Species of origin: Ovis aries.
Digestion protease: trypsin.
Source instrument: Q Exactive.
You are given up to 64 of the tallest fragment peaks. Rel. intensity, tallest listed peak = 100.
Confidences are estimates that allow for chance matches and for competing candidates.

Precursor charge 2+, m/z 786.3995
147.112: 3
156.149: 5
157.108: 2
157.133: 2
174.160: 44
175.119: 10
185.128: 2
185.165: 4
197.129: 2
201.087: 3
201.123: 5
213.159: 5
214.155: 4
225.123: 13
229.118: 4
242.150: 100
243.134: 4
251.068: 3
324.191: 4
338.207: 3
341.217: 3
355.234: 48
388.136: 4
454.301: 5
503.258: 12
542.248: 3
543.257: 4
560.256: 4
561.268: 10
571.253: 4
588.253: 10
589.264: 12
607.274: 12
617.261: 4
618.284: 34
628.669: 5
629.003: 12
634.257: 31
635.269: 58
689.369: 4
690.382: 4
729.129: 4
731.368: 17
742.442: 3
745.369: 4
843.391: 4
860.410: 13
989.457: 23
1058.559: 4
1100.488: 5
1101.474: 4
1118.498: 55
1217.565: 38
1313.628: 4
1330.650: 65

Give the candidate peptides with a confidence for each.
IQLVEEELDRAQE
Posterior probability: 99%

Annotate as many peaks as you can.
503.258 is y4 | 618.284 is y5 | 731.368 is y6 | 860.410 is y7 | 989.457 is y8 | 1118.498 is y9 | 1217.565 is y10 | 1330.650 is y11 | 242.150 is b2 | 355.234 is b3 | 454.301 is b4 | 843.391 is y7-NH3 | 1100.488 is y9-H2O | 1101.474 is y9-NH3 | 1313.628 is y11-NH3 | 225.123 is b2-NH3 | 338.207 is b3-NH3 | 214.155 is a2 | 185.165 is internal LV-CO | 201.123 is internal VE-CO | 213.159 is internal LV | 229.118 is internal VE | 243.134 is internal EL | 341.217 is internal QLV | 388.136 is internal EEE

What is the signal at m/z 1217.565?
That peak, m/z 1217.565, is y10: the last 10 residues (VEEELDRAQE), charge 1+.

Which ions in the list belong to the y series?
y4, y5, y6, y7, y8, y9, y10 and y11.